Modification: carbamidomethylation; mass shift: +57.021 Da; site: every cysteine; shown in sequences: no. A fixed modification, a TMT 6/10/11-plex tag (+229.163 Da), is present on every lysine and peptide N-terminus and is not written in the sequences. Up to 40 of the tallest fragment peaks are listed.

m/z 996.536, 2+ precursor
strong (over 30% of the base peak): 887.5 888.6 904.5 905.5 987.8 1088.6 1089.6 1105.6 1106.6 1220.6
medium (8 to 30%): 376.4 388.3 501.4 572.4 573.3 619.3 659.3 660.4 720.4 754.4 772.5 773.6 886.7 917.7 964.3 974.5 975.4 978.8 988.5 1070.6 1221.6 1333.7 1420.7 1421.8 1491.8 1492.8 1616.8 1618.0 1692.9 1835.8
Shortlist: {"ASLASLDSNPSTNEK": "99%"}
Theoretical neutral mass: 1991.0577 Da; Intensity explained: 89%; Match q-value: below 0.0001; Taxon: Homo sapiens; Neutral mass: 1991.057 Da; Residues whose order the peaks leave open: A1-S2, P10-S11, N13-E14
Assignments:
887.5: b7
904.5: y6
1105.6: y8
1088.6: b9
987.8: p-H2O++
1106.6: y8 iso1
888.6: b7 iso1
1220.6: y9
1089.6: b9 iso1
905.5: y6 iso1
974.5: b8
501.4: b3
572.4: b4
1420.7: y11
376.4: y1
1421.8: y11 iso1
388.3: b2
754.4: b6-H2O
1221.6: y9 iso1
720.4: y4
659.3: b5
772.5: b6
1618.0: b14 iso1
1070.6: b9-H2O
573.3: b4 iso1
1616.8: b14
1491.8: y12
1333.7: y10
1492.8: y12 iso1
975.4: b8 iso1
619.3: y3

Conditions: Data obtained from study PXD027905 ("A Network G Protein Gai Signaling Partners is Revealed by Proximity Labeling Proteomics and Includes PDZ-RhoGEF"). Taxonomy: Homo sapiens. Digestion enzyme: trypsin. Acquisition details: instrument Orbitrap Fusion, fragmentation CID. Low-resolution MS/MS; allow 0.5 m/z on fragment masses.